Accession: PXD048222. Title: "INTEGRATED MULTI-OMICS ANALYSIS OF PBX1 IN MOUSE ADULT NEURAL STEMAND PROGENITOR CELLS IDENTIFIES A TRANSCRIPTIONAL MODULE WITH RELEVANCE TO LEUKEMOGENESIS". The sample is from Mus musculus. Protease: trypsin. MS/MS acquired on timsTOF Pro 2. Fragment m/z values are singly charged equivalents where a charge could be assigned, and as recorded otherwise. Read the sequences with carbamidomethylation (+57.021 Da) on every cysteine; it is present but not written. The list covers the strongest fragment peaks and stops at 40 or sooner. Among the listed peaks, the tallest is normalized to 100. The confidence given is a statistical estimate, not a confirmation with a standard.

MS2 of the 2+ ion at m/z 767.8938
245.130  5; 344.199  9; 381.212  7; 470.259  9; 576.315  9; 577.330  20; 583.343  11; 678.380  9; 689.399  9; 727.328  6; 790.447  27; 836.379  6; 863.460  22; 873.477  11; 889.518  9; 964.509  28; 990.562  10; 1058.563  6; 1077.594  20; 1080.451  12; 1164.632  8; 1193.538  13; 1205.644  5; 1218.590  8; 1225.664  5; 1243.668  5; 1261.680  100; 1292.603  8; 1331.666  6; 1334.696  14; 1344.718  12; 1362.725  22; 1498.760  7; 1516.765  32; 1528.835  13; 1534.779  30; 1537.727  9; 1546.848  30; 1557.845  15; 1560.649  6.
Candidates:
1. EERACISLGSRTR (confidence 0.90)
Theoretical neutral mass: 1533.7682 Da
Precursor mass error: +3.2 ppm
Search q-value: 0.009
Source protein: Isoform 2 of Heat shock 70 kDa protein 4L (Hspa4l, P48722-2)
Location: 13-25
Organism: Mus musculus
Neutral mass: 1533.773 Da
Stretches of unproven order: E1-C5, I6-S7, G9-R13
Interpreted peaks:
245.130  5 [?]; 344.199  9 [?]; 381.212  7 [?]; 470.259  9 [?]; 576.315  9 [y5]; 577.330  20 [?]; 583.343  11 [?]; 678.380  9 [?]; 689.399  9 [y6]; 727.328  6 [?]; 790.447  27 [?]; 836.379  6 [?]; 863.460  22 [?]; 873.477  11 [?]; 889.518  9 [y8]; 964.509  28 [?]; 990.562  10 [?]; 1058.563  6 [?]; 1077.594  20 [?]; 1080.451  12 [?]; 1164.632  8 [?]; 1193.538  13 [?]; 1205.644  5 [?]; 1218.590  8 [?]; 1225.664  5 [?]; 1243.668  5 [?]; 1261.680  100 [?]; 1292.603  8 [?]; 1331.666  6 [?]; 1334.696  14 [?]; 1344.718  12 [?]; 1362.725  22 [?]; 1498.760  7 [?]; 1516.765  32 [?]; 1528.835  13 [?]; 1534.779  30 [precursor]; 1537.727  9 [?]; 1546.848  30 [?]; 1557.845  15 [?]; 1560.649  6 [?].